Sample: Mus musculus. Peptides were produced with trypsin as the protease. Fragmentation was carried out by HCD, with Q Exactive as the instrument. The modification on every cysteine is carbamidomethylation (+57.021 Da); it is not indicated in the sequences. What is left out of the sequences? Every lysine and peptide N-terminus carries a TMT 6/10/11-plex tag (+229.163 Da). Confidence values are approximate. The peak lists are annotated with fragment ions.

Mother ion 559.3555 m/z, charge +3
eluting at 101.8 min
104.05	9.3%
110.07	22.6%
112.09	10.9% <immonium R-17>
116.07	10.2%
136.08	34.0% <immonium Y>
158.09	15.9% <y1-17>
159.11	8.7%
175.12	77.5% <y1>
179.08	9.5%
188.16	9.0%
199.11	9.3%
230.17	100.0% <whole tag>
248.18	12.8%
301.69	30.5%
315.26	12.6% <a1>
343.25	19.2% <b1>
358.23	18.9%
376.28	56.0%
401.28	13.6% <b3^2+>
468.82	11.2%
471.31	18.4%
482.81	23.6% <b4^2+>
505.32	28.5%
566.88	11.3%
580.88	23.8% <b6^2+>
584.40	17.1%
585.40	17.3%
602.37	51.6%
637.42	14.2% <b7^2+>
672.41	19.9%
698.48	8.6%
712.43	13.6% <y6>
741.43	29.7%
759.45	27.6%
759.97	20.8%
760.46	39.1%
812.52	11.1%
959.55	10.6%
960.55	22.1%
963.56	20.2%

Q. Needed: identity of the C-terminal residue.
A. Residue: arginine (R).

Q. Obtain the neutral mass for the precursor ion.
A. It is 1675.045 Da, since (m/z − 1.00728) × 3 gives that value.

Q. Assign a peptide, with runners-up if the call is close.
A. ITKYPVLVER (0.99)

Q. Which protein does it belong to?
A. Rho guanine nucleotide exchange factor 18 (Arhgef18, Q6P9R4), residues 641 to 650; the same sequence is also encoded elsewhere (other genes: 1).

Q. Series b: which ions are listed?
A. b1, b3, b4, b6 and b7.